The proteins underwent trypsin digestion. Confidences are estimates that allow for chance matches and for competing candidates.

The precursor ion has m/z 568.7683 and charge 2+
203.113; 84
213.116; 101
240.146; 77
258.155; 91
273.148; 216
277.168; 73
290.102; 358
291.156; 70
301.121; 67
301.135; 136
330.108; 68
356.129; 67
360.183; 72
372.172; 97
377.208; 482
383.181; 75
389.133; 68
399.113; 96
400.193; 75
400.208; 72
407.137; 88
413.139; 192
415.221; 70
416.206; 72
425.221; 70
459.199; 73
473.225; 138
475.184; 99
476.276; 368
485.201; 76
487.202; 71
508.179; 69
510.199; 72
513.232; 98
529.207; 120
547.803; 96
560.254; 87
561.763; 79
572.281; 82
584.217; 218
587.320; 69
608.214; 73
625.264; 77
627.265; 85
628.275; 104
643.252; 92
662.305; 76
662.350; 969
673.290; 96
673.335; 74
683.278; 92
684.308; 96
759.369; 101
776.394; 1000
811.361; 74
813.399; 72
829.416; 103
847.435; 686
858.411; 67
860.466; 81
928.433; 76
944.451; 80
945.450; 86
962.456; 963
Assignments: y3 +TEK at 377.21, y4 +V at 476.28, y5 +W at 662.35, y6 +N at 776.39, y7 +A at 847.44, y8 +D at 962.46, b3 +SSD at 290.10, b5 +AN at 475.18, y3-NH3 at 360.18, y6-NH3 at 759.37, y7-H2O at 829.42, y7-H2O++ at 415.22, y8-H2O at 944.45, y8-NH3 at 945.45, y8-NH3++ at 473.23, b6-H2O at 643.25, precursor-NH3++ at 560.25, internal ANW at 372.17
ID: SSDANWVTEK (99%)
Mods: none
Elemental formula: C48H73N13O19
Calculated mass: 1135.5146 Da
Error: +6.6 ppm
Matched intensity: 59%
Measured neutral mass: 1135.522 Da